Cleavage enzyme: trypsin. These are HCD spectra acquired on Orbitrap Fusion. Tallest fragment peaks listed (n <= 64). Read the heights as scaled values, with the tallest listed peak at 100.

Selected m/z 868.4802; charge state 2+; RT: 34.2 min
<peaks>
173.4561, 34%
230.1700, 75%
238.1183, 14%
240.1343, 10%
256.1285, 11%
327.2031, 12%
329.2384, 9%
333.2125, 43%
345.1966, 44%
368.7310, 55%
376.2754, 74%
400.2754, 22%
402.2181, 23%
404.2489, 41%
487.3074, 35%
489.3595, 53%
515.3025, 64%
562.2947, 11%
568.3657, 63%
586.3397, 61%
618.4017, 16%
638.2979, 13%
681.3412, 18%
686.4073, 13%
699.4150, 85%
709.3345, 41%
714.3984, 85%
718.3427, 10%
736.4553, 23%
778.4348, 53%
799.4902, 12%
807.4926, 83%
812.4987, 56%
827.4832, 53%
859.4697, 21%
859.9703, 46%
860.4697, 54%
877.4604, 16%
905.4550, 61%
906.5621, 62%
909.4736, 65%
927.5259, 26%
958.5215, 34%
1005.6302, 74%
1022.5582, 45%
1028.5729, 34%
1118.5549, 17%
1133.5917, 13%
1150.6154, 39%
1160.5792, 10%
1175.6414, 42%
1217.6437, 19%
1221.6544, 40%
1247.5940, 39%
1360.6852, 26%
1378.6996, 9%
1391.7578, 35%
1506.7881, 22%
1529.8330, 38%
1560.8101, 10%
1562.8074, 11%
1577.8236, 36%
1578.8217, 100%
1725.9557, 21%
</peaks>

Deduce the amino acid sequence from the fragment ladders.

Precursor: m/z 868.4802; charge: 2+; neutral mass: 1734.946 Da.

y ladder as read from the C-terminus, with water plus a proton (19.018) as the base:
y1 376.2754: +357.2576 = K(+229.16)
y2 489.3595: +113.0841 = L/I
y3 618.4017: +129.0422 = E
y4 778.4348: +160.0331 = C(+57.02)
y5 909.4736: +131.0388 = M
y6 1022.5582: +113.0846 = L/I
y7 1150.6154: +128.0572 = Q
y8 1221.6544: +71.0390 = A
y10 1391.7578: +170.1034 = a gap (could be A + V, or G + L/I, in either order)
Step from the last y ion to MH+: 344.20 = D with the terminal +229.16

b series, N-terminal end first, starting from the mass of a proton (1.007):
b1 345.1966: +344.1893 = D with the terminal +229.16
b2 402.2181: +57.0215 = G
b3 515.3025: +113.0844 = L/I
b4 586.3397: +71.0372 = A
b5 714.3984: +128.0587 = Q
b6 827.4832: +113.0848 = L/I
b7 958.5215: +131.0383 = M
b8 1118.5549: +160.0334 = C(+57.02)
b9 1247.5940: +129.0391 = E
b10 1360.6852: +113.0912 = L/I
(MH+ - H2O) less the final b ion: 357.26 = K(+229.16)

Matched peptide: (tmt)-DGLAQLMC(cam)ELK(tmt). Calculated mass: 1734.941 Da. The mass differences alone cannot distinguish L from I.

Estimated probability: 99%
Fragment ions:
m/z 230.1700: tag ion
m/z 345.1966: b1
m/z 376.2754: y1
m/z 402.2181: b2
m/z 487.3074: a3
m/z 489.3595: y2
m/z 515.3025: b3
m/z 586.3397: b4
m/z 618.4017: y3
m/z 686.4073: a5
m/z 714.3984: b5
m/z 778.4348: y4
m/z 799.4902: a6
m/z 827.4832: b6
m/z 859.4697: precursor-H2O^2+
m/z 859.9703: precursor-NH3^2+
m/z 860.4697: precursor-NH3^2+ isotope
m/z 909.4736: y5
m/z 958.5215: b7
m/z 1022.5582: y6
m/z 1118.5549: b8
m/z 1133.5917: y7-NH3
m/z 1150.6154: y7
m/z 1221.6544: y8
m/z 1247.5940: b9
m/z 1360.6852: b10
m/z 1391.7578: y10